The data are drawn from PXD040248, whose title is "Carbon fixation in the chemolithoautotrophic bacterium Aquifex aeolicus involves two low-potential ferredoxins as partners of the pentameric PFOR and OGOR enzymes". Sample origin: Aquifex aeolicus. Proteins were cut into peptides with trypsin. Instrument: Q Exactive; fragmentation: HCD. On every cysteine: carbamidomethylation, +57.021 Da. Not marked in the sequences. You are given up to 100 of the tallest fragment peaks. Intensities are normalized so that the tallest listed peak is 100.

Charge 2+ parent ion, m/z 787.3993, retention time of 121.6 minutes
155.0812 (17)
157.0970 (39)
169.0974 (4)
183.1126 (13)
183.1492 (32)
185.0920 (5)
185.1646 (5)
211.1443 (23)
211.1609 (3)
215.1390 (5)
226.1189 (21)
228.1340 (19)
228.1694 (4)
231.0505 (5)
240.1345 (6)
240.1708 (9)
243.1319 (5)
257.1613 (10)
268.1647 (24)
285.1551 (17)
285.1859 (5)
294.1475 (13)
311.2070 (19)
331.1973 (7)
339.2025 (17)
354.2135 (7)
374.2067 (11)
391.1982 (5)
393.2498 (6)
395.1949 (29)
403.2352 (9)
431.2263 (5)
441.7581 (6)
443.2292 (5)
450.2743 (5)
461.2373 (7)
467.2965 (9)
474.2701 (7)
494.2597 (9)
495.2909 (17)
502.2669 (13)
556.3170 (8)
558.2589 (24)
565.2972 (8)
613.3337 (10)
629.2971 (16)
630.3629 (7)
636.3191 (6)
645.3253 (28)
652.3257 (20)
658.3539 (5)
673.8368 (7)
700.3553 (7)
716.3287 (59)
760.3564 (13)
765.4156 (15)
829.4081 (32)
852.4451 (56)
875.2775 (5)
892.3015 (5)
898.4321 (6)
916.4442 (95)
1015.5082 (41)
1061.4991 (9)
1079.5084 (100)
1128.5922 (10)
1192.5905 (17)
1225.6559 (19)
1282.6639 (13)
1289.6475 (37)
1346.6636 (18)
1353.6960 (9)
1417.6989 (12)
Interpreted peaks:
* 294.1475 = y2
* 395.1949 = y3
* 558.2589 = y4
* 629.2971 = y5
* 716.3287 = y6
* 829.4081 = y7
* 916.4442 = y8
* 1079.5084 = y9
* 1192.5905 = y10
* 1289.6475 = y11
* 645.3253 = y11++
* 1346.6636 = y12
* 673.8368 = y12++
* 1417.6989 = y13
* 157.0970 = b2
* 228.1340 = b3
* 285.1551 = b4
* 495.2909 = b6
* 658.3539 = b7
* 331.1973 = y3-CH4SO
* 494.2597 = y4-CH4SO
* 565.2972 = y5-CH4SO
* 652.3257 = y6-CH4SO
* 765.4156 = y7-CH4SO
* 852.4451 = y8-CH4SO
* 898.4321 = y8-H2O
* 1015.5082 = y9-CH4SO
* 1061.4991 = y9-H2O
* 1128.5922 = y10-CH4SO
* 636.3191 = y11-H2O++
* 1282.6639 = y12-CH4SO
* 1353.6960 = y13-CH4SO
* 700.3553 = y13-H2O++
* 257.1613 = a4
* 467.2965 = a6
* 630.3629 = a7
* 155.0812 = internal GP
* 183.1492 = internal PL-CO
* 211.1443 = internal PL
* 226.1189 = internal AGP
* 268.1647 = internal GPL
* 339.2025 = internal AGPL
* 374.2067 = internal PLY
* 431.2263 = internal GPLY
* 461.2373 = internal PLYS
Suggested sequence: GVAGPLYSISAYTM(ox)K (prob. 99%)
PTMs: oxidation on M14 | Monoisotopic mass: 1572.7858 Da | Error: -1.1 ppm | Backbone bonds with an ion: 12 of 14 | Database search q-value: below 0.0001 | Residues whose order the peaks leave open: G1-V2, M14-K15